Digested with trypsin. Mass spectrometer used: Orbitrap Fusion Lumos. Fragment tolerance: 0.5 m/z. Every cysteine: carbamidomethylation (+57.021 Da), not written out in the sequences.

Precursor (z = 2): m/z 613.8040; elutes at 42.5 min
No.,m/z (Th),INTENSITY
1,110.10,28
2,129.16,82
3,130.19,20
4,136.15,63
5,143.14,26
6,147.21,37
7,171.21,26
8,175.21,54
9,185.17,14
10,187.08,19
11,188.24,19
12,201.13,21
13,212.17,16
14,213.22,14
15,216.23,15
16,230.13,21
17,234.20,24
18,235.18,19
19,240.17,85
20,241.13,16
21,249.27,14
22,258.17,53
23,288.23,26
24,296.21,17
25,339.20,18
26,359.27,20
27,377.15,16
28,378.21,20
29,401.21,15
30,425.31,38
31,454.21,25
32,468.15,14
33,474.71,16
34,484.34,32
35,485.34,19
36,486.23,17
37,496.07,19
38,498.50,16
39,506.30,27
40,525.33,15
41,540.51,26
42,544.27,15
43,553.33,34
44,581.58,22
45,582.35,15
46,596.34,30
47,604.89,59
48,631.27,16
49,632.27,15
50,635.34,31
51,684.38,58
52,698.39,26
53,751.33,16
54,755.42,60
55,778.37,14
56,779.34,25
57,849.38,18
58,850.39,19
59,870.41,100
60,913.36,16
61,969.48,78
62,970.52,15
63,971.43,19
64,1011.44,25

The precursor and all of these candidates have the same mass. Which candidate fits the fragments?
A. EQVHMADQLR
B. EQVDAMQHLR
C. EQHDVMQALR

B - EQVDAMQHLR.

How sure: almost certain
What each peak is:
870.41,y_7
240.17,b_2-H2O
969.48,y_8
755.42,y_6
604.89,precursor-H2O^2
684.38,y_5
175.21,y_1
258.17,b_2
425.31,y_3
553.33,y_4
110.10,imm. H
288.23,y_2
454.21,b_4-H2O
230.13,a_2
378.21,y_6^2
339.20,b_3-H2O
525.33,b_5-H2O
970.52,y_8 iso1